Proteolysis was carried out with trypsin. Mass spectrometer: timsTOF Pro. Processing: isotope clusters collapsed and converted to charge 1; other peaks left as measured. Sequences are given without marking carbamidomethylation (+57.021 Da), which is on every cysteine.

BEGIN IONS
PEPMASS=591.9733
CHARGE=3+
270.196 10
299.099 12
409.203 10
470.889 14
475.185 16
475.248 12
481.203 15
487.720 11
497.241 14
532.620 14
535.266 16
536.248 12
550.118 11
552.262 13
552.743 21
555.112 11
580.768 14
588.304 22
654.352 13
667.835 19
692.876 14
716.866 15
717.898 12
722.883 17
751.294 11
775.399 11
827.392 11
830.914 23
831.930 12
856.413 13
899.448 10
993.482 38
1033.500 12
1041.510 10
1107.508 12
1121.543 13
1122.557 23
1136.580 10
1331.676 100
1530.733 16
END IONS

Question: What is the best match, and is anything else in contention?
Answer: ILDTPLQHSDFFNVK
Est. probability: 0.99

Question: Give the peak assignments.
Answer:
497.24  y8++
552.26  b10-NH3++
654.35  y5
716.87  y12++
830.91  y14++
856.41  y7
993.48  y8
1121.54  y9
1331.68  y11
1530.73  y13-NH3

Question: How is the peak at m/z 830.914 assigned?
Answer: It is y14++ at m/z 830.914: the last 14 residues (LDTPLQHSDFFNVK), charge 2+.

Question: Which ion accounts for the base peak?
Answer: At m/z 1331.676: y11, corresponding to the last 11 residues (PLQHSDFFNVK), charge 1+.